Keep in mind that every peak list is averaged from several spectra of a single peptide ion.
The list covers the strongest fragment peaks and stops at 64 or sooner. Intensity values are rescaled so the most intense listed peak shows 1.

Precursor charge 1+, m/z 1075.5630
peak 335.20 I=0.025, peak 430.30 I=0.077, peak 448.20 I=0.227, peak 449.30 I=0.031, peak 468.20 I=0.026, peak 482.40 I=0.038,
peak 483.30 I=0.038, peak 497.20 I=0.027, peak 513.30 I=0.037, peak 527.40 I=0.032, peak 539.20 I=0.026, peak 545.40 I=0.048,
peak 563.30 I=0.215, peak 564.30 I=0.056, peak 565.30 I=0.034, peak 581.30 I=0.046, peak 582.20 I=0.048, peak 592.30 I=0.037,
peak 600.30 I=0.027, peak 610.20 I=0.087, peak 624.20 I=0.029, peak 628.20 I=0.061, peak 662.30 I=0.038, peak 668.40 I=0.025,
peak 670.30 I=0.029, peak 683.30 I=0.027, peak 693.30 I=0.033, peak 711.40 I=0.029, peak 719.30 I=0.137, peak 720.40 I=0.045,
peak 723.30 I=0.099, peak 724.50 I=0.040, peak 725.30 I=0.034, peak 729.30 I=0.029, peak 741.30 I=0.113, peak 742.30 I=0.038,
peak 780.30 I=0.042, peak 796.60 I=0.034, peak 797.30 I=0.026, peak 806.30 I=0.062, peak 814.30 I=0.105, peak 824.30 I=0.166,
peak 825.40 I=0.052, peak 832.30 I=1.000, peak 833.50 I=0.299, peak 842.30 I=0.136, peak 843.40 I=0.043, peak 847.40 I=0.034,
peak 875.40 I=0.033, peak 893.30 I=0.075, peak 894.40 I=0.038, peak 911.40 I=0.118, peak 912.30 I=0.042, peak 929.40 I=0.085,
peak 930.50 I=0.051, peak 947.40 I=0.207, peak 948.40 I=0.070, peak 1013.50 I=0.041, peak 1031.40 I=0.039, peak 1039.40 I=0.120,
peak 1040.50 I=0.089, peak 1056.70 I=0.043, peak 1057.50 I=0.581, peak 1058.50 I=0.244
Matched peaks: y4 448.20; y4 13C 449.30; y5 563.30; y5 13C 564.30; b7-H2O 610.20; y7 719.30; y7 13C 720.40; b8-H2O 723.30; b8 741.30; b8 13C 742.30; a9 or y8-H2O 814.30; b9-H2O 824.30; b9-H2O 13C 825.40; y8 832.30; b9 842.30; b9 13C 843.40; b10-H2O 911.40; b10-H2O 13C 912.30; b10 or y9-H2O 929.40; y9 947.40; y9 13C 948.40; precursor-H2O 1057.50
Candidate: AGDLGVDLTSK (99%)
Mods: none
Calculated mass: 1074.5557 Da
Share of listed intensity explained: 62%
Cleavages seen: 7 of 10
Species: Rattus norvegicus
Residues the ladder does not order: A1-G2, G5-V6, S10-K11

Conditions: Taxon: Rattus norvegicus. Method used for fragmentation: CID. Fragment m/z values are accurate only to about 0.5.